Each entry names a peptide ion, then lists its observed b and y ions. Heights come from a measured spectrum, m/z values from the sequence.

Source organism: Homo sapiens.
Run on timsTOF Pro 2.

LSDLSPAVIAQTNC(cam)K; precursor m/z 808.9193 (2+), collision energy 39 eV
307.14 100 y2
316.15 82 b3
429.23 53 b4
516.27 68 b5
522.23 64 y4
650.29 44 y5
684.36 51 b7
721.33 43 y6
834.41 62 y7
896.51 50 b9
933.48 74 y8
1004.52 37 y9
1101.57 87 y10
1188.60 32 y11

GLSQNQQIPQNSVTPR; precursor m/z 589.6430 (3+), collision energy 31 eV
272.17 34 y2
373.22 34 y3
386.20 35 b4
401.21 38 y7^2
449.74 97 y8^2
472.29 44 y4
500.25 2 b5
559.32 40 y5
628.30 18 b6
673.36 50 y6
756.36 26 b7
801.42 33 y7
855.45 13 y15^2
869.45 33 b8
898.47 100 y8
1011.56 21 y9

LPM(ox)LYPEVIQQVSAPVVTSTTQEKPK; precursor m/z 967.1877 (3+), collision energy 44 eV
358.18 84 b3
471.26 76 b4
629.36 38 y5
634.33 81 b5
657.87 91 y12^2
736.90 35 y14^2
831.46 13 y7
860.42 65 b7
918.49 87 y8
959.49 85 b8
1072.57 40 b9
1118.61 75 y10
1133.62 100 y21^2
1200.63 59 b10
1314.73 29 y12
1328.70 57 b24^2

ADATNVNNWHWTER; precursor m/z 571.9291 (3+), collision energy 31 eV
258.11 13 b3
296.15 44 y4^2
304.16 28 y2
359.16 23 b4
364.68 51 y5^2
405.21 42 y3
457.72 34 y6^2
514.74 25 y7^2
571.76 79 y8^2
572.27 46 b6
591.29 46 y4
621.29 65 y9^2
678.32 76 y10^2
728.35 76 y5
728.84 100 y11^2
764.36 68 y12^2
800.35 26 b8
821.87 57 y13^2
914.43 31 y6
1028.47 7 y7
1123.49 4 b10
1142.51 24 y8
1241.58 14 y9
1456.67 6 y11

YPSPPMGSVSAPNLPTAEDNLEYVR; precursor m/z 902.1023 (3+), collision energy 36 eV
653.82 85 y11^2
908.45 100 y7
1037.49 57 y8
1074.49 61 b11
1108.53 42 y9
1285.59 55 b13

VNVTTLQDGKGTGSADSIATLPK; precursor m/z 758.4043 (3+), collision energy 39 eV
214.12 100 b2
244.17 62 y2
357.25 70 y3
414.23 66 b4
458.30 41 y4
529.33 33 y5
628.37 59 b6
642.42 48 y6
701.88 59 y15^2
756.43 50 b7
759.39 66 y16^2
823.42 45 y17^2
844.48 51 y8
871.45 34 b8
879.97 76 y18^2
915.51 21 y9
930.49 100 y19^2
981.01 58 y20^2
1030.55 49 y21^2
1056.57 35 b10
1113.59 50 b11
1160.62 65 y12
1217.64 24 y13

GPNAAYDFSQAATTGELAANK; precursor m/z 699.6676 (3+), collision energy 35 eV
261.16 49 y2
269.12 57 b3
332.19 58 y3
340.16 44 b4
403.23 36 y4
411.20 35 b5
516.31 12 y5
574.26 33 b6
645.36 46 y6
689.29 75 b7
702.38 100 y7
803.43 69 y8
836.36 27 b8
904.47 41 y9
923.39 22 b9
975.51 100 y10
1046.55 31 y11
1051.45 36 b10
1122.49 16 b11
1174.61 28 y12
1261.64 44 y13

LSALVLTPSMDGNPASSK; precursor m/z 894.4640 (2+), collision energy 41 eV
272.16 48 b3
385.24 60 b4
392.21 24 y4
484.31 34 b5
489.27 14 y5
597.40 28 b6
660.33 15 y7
698.44 92 b7
775.36 35 y8
795.50 9 b8
1013.57 19 b10
1090.48 100 y11
1191.53 46 y12
1299.66 9 b13
1304.62 26 y13
1396.71 7 b14

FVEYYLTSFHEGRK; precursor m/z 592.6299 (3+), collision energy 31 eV
247.14 46 b2
376.19 70 b3
430.72 83 y7^2
481.25 41 y8^2
489.28 41 y4
537.79 100 y9^2
619.32 78 y10^2
626.34 68 y5
700.85 47 y11^2
765.37 89 y12^2
773.41 39 y6
814.91 45 y13^2
815.39 40 b13^2
815.40 40 b6
860.44 48 y7
961.48 20 y8
1074.57 36 y9

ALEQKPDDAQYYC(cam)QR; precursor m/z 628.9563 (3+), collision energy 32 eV
303.18 41 y2
314.17 38 b3
395.17 51 y5^2
442.23 38 b4
459.20 45 y6^2
463.21 69 y3
548.77 35 b10^2
570.32 33 b5
626.27 99 y4
630.30 35 b11^2
658.27 40 y10^2
722.32 50 y11^2
782.40 18 b7
786.35 39 y12^2
789.33 100 y5
850.87 38 y13^2
897.43 36 b8
917.39 27 y6
968.47 34 b9
988.43 22 y7
1096.53 23 b10
1103.46 19 y8
1259.59 30 b11
1315.54 16 y10